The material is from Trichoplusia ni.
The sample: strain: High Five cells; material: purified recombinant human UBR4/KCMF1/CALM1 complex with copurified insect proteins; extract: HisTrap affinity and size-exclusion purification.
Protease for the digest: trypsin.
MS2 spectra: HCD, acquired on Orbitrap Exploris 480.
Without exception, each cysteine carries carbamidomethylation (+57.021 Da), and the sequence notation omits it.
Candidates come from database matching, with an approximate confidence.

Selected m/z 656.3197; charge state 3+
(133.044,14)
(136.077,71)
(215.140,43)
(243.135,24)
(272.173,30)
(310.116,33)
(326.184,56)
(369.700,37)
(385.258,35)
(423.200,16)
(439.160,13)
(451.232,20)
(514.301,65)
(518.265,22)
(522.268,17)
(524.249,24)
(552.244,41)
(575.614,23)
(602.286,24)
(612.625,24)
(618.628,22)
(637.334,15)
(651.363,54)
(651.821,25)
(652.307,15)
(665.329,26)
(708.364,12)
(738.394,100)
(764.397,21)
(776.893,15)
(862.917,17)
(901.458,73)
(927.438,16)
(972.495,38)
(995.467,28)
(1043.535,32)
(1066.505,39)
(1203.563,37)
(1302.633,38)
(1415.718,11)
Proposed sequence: IEGDHIVCAAYSHELPR (prob. 99%)
Mods: only the fixed ones; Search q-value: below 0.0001; Protein: Large ribosomal subunit protein uL18 (LOC113492511, A0A7E5VBX4); Measured neutral mass: 1965.937 Da
Peaks accounted for: y(2)+ +PR at 272.173 | y(3)+ +L at 385.258 | y(4)+ +E at 514.301 | y(5)+ +H at 651.363 | y(5)++ at 326.184 | y(6)+ +S at 738.394 | y(6)++ at 369.700 | y(7)+ +Y at 901.458 | y(7)++ at 451.232 | y(8)+ +A at 972.495 | y(9)+ +A at 1043.535 | y(9)++ at 522.268 | y(10)+ +C at 1203.563 | y(10)++ at 602.286 | y(11)+ +V at 1302.633 | y(11)++ at 651.821 | y(12)+ +I at 1415.718 | y(12)++ at 708.364 | y(13)++ +H at 776.893 | y(15)++ +GD at 862.917 | y(15)+++ at 575.614 | y(16)++ +E at 927.438 | y(16)+++ at 618.628 | b(2)+ +IE at 243.135 | b(5)+ +GDH at 552.244 | b(6)+ +I at 665.329 | b(7)+ +V at 764.397 | b(9)+ +CA at 995.467 | b(10)+ +A at 1066.505 | a(2)+ at 215.140 | a(5)+ at 524.249 | a(6)+ at 637.334 | internal GDH at 310.116 | internal GDHI at 423.200 | internal EGDH at 439.160 | imm C(cam) at 133.044 | imm Y at 136.077